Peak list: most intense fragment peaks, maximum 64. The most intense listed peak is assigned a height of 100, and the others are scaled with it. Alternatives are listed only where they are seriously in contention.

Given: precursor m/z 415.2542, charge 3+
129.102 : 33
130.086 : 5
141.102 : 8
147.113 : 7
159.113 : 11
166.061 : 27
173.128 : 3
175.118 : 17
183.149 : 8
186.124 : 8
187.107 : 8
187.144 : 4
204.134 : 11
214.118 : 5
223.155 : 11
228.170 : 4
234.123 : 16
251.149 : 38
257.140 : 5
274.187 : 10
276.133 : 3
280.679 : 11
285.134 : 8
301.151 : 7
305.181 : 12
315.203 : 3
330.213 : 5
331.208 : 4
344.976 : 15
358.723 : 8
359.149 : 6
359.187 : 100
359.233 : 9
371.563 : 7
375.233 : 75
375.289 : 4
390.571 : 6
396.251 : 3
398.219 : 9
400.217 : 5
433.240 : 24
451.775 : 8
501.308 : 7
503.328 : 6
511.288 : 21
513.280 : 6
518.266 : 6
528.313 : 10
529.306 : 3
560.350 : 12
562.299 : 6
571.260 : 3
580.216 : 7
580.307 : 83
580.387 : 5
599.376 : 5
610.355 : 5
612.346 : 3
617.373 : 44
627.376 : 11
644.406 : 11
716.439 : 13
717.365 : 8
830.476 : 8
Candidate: KVSVNVK(+114.04)TVR
Reliability: 99%
Close rivals: -
PTMs: a diglycine remnant of ubiquitin on K7
Error: -0.0 ppm
Explained intensity: 28%
Backbone bonds with an ion: 8 of 9
Species: Mus musculus
Residues whose order the peaks leave open: K1-V2
Identified fragments: {"175.12": "y1", "228.17": "b2", "274.19": "y2", "301.15": "internal SVN", "315.20": "b3", "358.72": "y5++", "375.23": "y3", "400.22": "internal VSVN", "511.29": "b5-NH3", "528.31": "b5", "610.36": "b6-NH3", "617.37": "y4", "627.38": "b6", "716.44": "y5", "830.48": "y6"}
Further peaks fit a co-eluting peptide: IHFGATGK, 2+, precursor 415.73. Ions: y1 147.11, y2 204.13, b2 251.15, y3 305.18, b3 398.22, y5 433.24, y6 580.31, y7 717.37

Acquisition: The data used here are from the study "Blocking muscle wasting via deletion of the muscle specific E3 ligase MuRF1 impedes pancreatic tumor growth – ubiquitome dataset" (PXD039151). The sample was sourced from Mus musculus. Recorded for this sample: material: tibialis anterior muscle (pooled); extract: diGly (K-ε-GG) ubiquitin remnant peptide enrichment. Digested with trypsin. For these measurements the instrument was Orbitrap Fusion Lumos and fragmentation was done by HCD.